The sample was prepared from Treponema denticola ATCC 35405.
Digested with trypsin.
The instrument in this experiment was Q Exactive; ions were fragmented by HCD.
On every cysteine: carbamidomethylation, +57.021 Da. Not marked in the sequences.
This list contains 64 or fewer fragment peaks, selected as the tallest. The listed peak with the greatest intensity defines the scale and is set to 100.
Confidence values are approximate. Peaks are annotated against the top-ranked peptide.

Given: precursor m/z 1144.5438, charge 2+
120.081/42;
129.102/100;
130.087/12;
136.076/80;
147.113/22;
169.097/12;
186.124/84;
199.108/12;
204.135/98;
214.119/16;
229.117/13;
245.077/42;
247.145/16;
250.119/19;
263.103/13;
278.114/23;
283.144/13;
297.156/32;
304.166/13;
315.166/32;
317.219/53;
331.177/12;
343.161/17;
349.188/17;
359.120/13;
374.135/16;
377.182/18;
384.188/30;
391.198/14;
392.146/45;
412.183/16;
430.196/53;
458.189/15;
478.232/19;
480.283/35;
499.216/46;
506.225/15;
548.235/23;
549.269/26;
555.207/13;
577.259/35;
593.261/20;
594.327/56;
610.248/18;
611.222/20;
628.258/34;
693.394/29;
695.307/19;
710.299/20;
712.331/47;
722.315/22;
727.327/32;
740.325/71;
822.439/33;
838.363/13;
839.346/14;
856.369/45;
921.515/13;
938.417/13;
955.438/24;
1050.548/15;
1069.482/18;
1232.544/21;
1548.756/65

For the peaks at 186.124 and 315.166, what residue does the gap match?
The gap amounts to 129.042; the matching residue is glutamate (E) at residue mass 129.043.

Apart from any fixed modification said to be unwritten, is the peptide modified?
The answer is no.

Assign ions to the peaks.
ion	m/z
y1	147.113
y2	204.135
y3	317.219
y4	480.283
y5	594.327
y6	693.394
y7	822.439
y9	1050.548
y14	1548.756
b2	186.124
b3	315.166
b4	430.196
b5	577.259
b6	740.325
y1-H2O	129.102
y1-NH3	130.087
b2-NH3	169.097
b3-H2O	297.156
b4-H2O	412.183
b6-H2O	722.315
a5	549.269
a6	712.331
PT internal	199.108
VN internal	214.119
EV internal	229.117
ED internal	245.077
NY-CO internal	250.119
DF internal	263.103
NY internal	278.114
EVN internal	343.161
NDE internal	359.120
EDF-H2O internal	374.135
VNY internal	377.182
PTAN internal	384.188
NYI internal	391.198
EDF internal	392.146
NDEV internal	458.189
PTAND internal	499.216
EVNY internal	506.225
EDFY internal	555.207
PTANDE internal	628.258
F immonium	120.081
Y immonium	136.076

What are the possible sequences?
#1 GKEDFYPTANDEVEVNYIGK [99%]